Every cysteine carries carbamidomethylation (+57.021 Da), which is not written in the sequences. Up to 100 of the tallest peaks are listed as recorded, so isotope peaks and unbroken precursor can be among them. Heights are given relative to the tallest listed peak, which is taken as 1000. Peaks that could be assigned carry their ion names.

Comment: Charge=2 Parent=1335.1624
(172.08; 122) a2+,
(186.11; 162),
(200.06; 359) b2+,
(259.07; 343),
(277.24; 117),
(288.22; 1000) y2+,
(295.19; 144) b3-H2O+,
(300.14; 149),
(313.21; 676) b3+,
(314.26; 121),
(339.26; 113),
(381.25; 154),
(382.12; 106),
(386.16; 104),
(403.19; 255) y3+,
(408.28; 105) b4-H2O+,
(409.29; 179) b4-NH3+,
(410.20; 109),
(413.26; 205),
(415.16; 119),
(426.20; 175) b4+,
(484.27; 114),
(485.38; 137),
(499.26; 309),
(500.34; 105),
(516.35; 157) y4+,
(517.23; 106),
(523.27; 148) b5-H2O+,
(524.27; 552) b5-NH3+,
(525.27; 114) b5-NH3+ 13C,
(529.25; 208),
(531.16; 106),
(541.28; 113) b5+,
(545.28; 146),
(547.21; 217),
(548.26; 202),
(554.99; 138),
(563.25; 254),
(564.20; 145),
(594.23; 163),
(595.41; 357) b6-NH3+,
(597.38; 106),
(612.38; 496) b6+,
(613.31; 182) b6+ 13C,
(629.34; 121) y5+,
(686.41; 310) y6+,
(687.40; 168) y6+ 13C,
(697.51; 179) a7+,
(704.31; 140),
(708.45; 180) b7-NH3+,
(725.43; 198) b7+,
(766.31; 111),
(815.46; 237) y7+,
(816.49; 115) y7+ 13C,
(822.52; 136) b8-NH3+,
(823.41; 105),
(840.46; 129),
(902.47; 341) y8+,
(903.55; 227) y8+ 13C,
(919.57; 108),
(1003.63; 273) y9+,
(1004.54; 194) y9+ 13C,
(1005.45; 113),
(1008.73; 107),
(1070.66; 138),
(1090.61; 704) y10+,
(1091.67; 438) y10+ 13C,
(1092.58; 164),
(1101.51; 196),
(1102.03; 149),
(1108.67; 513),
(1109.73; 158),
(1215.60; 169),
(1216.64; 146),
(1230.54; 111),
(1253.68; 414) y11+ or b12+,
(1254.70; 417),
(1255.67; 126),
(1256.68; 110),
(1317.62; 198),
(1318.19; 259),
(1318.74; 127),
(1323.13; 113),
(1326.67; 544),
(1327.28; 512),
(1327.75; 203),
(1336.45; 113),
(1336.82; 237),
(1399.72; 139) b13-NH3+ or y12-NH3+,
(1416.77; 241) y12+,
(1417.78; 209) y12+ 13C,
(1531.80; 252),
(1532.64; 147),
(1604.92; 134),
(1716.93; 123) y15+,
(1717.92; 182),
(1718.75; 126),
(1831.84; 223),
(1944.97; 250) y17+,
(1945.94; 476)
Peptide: QALIDAINNGENYYSTSEGLLDLR (prob. 99%)
PTMs: none
Elemental formula: C115H181N31O42
Calculated mass: 2668.2980 Da
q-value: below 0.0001

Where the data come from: Organism: Nitrosopumilus maritimus SCM1. Recorded for this sample: strain: SCM1; material: whole cells; medium: trace metal clean medium with 1 mM ammonia. Enzyme used for proteolysis: trypsin. Run on Orbitrap Fusion. Fragment m/z values are accurate only to about 0.5.